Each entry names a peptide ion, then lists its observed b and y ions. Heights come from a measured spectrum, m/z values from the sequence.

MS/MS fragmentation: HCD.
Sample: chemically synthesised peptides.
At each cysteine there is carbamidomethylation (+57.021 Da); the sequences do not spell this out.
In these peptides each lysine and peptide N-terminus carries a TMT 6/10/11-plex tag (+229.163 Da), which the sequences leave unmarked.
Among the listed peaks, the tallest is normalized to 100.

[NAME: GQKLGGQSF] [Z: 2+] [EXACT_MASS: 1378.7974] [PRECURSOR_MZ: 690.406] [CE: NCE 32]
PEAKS
• mz=166.086 h=5.0 label=y1
• mz=253.118 h=5.0 label=y2
• mz=287.192 h=8.0 label=b1
• mz=415.250 h=8.0 label=b2
• mz=443.300 h=24.0 label=b4++
• mz=471.810 h=17.0 label=b5++
• mz=500.321 h=23.0 label=b6++
• mz=564.351 h=100.0 label=b7++
• mz=607.867 h=69.0 label=b8++
• mz=772.508 h=9.0 label=b3
• mz=885.592 h=6.0 label=b4
• mz=942.614 h=6.0 label=b5
• mz=965.562 h=11.0 label=y7
• mz=999.635 h=7.0 label=b6
• mz=1093.620 h=5.0 label=y8
• mz=1127.694 h=4.0 label=b7

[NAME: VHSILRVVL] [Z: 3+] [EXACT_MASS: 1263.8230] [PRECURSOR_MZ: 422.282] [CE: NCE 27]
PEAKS
• mz=132.102 h=29.0 label=y1
• mz=231.170 h=4.0 label=y2
• mz=233.652 h=72.0 label=b2++
• mz=277.168 h=49.0 label=b3++
• mz=329.239 h=37.0 label=b1
• mz=330.239 h=4.0 label=y3
• mz=333.710 h=10.0 label=b4++
• mz=466.298 h=51.0 label=b2
• mz=468.303 h=21.0 label=b6++
• mz=468.803 h=8.0 label=y8++
• mz=486.340 h=16.0 label=y4
• mz=517.837 h=23.0 label=b7++
• mz=567.371 h=49.0 label=b8++
• mz=599.424 h=100.0 label=y5
• mz=712.508 h=33.0 label=y6
• mz=799.540 h=43.0 label=y7

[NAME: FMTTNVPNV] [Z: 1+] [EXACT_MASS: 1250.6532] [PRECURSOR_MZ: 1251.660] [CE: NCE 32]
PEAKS
• mz=232.129 h=1.0 label=y2
• mz=329.182 h=9.0 label=y3
• mz=377.239 h=15.0 label=b1
• mz=428.250 h=1.0 label=y4
• mz=508.279 h=17.0 label=b2
• mz=609.327 h=17.0 label=b3
• mz=710.374 h=22.0 label=b4
• mz=824.417 h=100.0 label=b5
• mz=923.486 h=50.0 label=b6
• mz=1134.582 h=2.0 label=b8

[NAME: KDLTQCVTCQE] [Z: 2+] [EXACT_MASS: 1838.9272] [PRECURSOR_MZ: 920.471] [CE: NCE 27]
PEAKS
• mz=276.119 h=28.0 label=y2
• mz=436.150 h=39.0 label=y3
• mz=522.826 h=14.0 label=b5++
• mz=537.197 h=26.0 label=y4
• mz=587.428 h=13.0 label=b1
• mz=602.842 h=52.0 label=b6++
• mz=636.266 h=4.0 label=y5
• mz=652.376 h=81.0 label=b7++
• mz=702.455 h=33.0 label=b2
• mz=702.900 h=62.0 label=b8++
• mz=782.915 h=54.0 label=b9++
• mz=796.296 h=7.0 label=y6
• mz=815.539 h=12.0 label=b3
• mz=846.944 h=100.0 label=b10++
• mz=916.587 h=14.0 label=b4
• mz=924.355 h=3.0 label=y7
• mz=1025.403 h=2.0 label=y8
• mz=1044.645 h=19.0 label=b5
• mz=1138.487 h=4.0 label=y9
• mz=1204.676 h=13.0 label=b6
• mz=1303.744 h=31.0 label=b7
• mz=1404.792 h=20.0 label=b8
• mz=1564.823 h=4.0 label=b9

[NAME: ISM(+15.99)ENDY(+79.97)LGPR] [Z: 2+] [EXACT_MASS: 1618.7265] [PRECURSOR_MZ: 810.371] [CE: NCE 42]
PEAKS
• mz=175.119 h=44.0 label=y1
• mz=272.172 h=67.0 label=y2
• mz=329.193 h=45.0 label=y3
• mz=343.254 h=97.0 label=b1
• mz=430.286 h=51.0 label=b2
• mz=442.277 h=25.0 label=y4
• mz=577.322 h=6.0 label=b3
• mz=685.307 h=100.0 label=y5
• mz=800.334 h=10.0 label=y6
• mz=914.377 h=19.0 label=y7
• mz=935.434 h=9.0 label=b6
• mz=1043.419 h=10.0 label=y8

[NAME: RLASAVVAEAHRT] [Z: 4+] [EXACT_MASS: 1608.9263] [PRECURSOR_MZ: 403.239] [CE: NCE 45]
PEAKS
• mz=120.066 h=1.0 label=y1
• mz=193.639 h=8.0 label=b1++
• mz=207.116 h=22.0 label=y3++
• mz=242.635 h=5.0 label=y4++
• mz=250.181 h=2.0 label=b2++
• mz=276.167 h=24.0 label=y2
• mz=285.700 h=8.0 label=b3++
• mz=329.216 h=72.0 label=b4++
• mz=364.734 h=100.0 label=b5++
• mz=371.200 h=1.0 label=y11+++
• mz=386.271 h=8.0 label=b1
• mz=413.226 h=30.0 label=y3
• mz=414.269 h=52.0 label=b6++
• mz=463.803 h=11.0 label=b7++
• mz=484.263 h=36.0 label=y4
• mz=499.355 h=1.0 label=b2
• mz=570.393 h=4.0 label=b3
• mz=613.305 h=14.0 label=y5
• mz=657.424 h=29.0 label=b4
• mz=684.342 h=14.0 label=y6
• mz=728.462 h=59.0 label=b5
• mz=827.530 h=23.0 label=b6
• mz=926.598 h=2.0 label=b7